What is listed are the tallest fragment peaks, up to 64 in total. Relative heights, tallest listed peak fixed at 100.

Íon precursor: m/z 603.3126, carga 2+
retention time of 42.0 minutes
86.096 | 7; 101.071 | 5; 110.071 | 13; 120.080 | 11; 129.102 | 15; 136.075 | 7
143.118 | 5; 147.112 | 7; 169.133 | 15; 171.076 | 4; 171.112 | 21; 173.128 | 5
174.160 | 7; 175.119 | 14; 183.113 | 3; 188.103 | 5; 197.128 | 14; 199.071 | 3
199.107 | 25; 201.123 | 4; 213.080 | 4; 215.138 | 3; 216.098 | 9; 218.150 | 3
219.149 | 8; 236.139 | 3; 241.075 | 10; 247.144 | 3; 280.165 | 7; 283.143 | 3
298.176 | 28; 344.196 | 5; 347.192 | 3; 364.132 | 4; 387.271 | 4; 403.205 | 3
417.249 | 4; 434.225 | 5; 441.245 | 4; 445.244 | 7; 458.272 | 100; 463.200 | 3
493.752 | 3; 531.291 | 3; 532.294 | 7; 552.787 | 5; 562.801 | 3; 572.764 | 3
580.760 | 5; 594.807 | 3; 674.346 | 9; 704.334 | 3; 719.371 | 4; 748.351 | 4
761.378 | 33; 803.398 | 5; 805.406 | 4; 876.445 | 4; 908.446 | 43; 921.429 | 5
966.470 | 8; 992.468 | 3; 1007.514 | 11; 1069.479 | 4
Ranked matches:
  TPVFSTDPSVR (99%)
PTMs: none; Calculated mass: 1204.6088 Da; Error: +1.5 ppm; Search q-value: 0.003; Measured neutral mass: 1204.611 Da; Residues whose order the peaks leave open: T6-D7, P8-V10
Explained peaks:
86.096 | 7 (?); 101.071 | 5 (?); 110.071 | 13 (?); 120.080 | 11 (imm. F); 129.102 | 15 (?); 136.075 | 7 (?)
143.118 | 5 (?); 147.112 | 7 (?); 169.133 | 15 (internal PV-CO); 171.076 | 4 (?); 171.112 | 21 (a2); 173.128 | 5 (?)
174.160 | 7 (?); 175.119 | 14 (y1); 183.113 | 3 (?); 188.103 | 5 (?); 197.128 | 14 (internal PV); 199.071 | 3 (?)
199.107 | 25 (b2); 201.123 | 4 (?); 213.080 | 4 (?); 215.138 | 3 (?); 216.098 | 9 (?); 218.150 | 3 (?)
219.149 | 8 (internal VF-CO); 236.139 | 3 (?); 241.075 | 10 (?); 247.144 | 3 (internal VF); 280.165 | 7 (b3-H2O); 283.143 | 3 (?)
298.176 | 28 (b3); 344.196 | 5 (y3-NH3); 347.192 | 3 (?); 364.132 | 4 (?); 387.271 | 4 (?); 403.205 | 3 (?)
417.249 | 4 (a4); 434.225 | 5 (?); 441.245 | 4 (y4-NH3); 445.244 | 7 (b4); 458.272 | 100 (y4); 463.200 | 3 (?)
493.752 | 3 (?); 531.291 | 3 (?); 532.294 | 7 (?); 552.787 | 5 (y10^2); 562.801 | 3 (?); 572.764 | 3 (?)
580.760 | 5 (?); 594.807 | 3 (?); 674.346 | 9 (y6); 704.334 | 3 (?); 719.371 | 4 (?); 748.351 | 4 (b7)
761.378 | 33 (y7); 803.398 | 5 (?); 805.406 | 4 (?); 876.445 | 4 (?); 908.446 | 43 (y8); 921.429 | 5 (?)
966.470 | 8 (?); 992.468 | 3 (?); 1007.514 | 11 (y9); 1069.479 | 4 (?)

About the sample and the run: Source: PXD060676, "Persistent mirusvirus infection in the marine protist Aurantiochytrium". Experimental condition: organism: Aurantiochytrium limacinum; strain: ATCC MYA-1381. The proteins had been digested by trypsin. Measured on Orbitrap Fusion Lumos (HCD).